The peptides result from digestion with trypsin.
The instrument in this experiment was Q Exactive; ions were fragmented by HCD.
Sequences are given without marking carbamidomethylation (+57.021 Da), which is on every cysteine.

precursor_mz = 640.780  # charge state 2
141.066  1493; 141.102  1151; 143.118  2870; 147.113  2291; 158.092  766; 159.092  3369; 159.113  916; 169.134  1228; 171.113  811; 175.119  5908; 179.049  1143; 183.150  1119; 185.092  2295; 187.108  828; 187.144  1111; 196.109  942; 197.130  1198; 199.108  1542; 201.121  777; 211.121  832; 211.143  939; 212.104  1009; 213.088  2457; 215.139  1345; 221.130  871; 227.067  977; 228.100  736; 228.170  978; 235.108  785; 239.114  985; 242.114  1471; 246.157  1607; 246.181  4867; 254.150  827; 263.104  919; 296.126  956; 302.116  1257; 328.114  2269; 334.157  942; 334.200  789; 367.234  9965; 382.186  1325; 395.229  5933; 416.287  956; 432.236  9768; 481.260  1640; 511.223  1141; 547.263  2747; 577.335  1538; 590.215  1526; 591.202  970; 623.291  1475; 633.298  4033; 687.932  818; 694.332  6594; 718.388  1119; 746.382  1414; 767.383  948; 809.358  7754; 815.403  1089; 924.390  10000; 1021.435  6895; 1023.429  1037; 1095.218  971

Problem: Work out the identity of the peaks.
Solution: 175.119 [y1]; 246.157 [y2]; 432.236 [y3]; 547.263 [y4]; 694.332 [y5]; 809.358 [y6]; 924.390 [y7]; 1021.435 [y8]; 511.223 [y8 2+]; 158.092 [y1-NH3]; 141.066 [b2-H2O]; 242.114 [b3-H2O]; 171.113 [TP-CO internal]; 185.092 [PD-CO internal]; 199.108 [TP internal]; 213.088 [PD internal]; 235.108 [DF-CO internal]; 263.104 [DF internal]; 302.116 [DW internal]; 328.114 [PDD internal]; 159.092 [Imm-W]

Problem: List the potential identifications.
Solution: GTTPDDFDWAR - secure